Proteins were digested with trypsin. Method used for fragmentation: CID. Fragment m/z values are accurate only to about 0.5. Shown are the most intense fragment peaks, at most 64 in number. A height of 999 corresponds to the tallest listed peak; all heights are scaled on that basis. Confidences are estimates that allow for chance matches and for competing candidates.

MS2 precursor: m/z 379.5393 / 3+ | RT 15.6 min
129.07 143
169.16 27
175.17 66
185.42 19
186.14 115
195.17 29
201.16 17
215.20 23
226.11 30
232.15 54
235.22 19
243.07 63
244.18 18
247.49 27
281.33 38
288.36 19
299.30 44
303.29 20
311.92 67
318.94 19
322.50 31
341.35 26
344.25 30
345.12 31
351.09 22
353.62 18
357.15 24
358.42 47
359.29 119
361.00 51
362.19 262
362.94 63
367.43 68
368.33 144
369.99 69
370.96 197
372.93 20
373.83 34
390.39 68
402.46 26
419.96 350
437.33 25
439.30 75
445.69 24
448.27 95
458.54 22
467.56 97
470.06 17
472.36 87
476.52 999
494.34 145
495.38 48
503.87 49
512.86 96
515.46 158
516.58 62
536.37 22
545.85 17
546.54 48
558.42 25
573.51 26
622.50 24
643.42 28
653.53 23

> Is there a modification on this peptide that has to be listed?
The answer is no.

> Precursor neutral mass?
1135.596 Da. Working: subtract the proton mass 1.00728 from the m/z, then multiply by 3.

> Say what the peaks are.
y1 +R (175.17), y2 +G (232.15), y4 +DF (494.34), y7++ +SEK (419.96), y8++ +I (476.52), b2 +GK (186.14), b3 +I (299.30), b5 +SE (515.46), b6 +K (643.42), y3-NH3 (362.19), b2-NH3 (169.16), b4-H2O (368.33), b7-H2O++ (370.96), y4 iso1 (495.38), b5 iso1 (516.58)

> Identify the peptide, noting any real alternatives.
  GKISEKDFGR (almost certain)

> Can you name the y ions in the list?
y1, y2, y4, y7 and y8.

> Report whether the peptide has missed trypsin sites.
Missed after K2 and K6; count 2.

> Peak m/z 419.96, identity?
At m/z 419.96: y7++, corresponding to the last 7 residues (SEKDFGR), charge 2+.

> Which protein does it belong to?
Calcium-binding atopy-related autoantigen 1 (CGI_10026057, K1PZM6), residues 417 to 426; number of other genes with the same peptide: 6.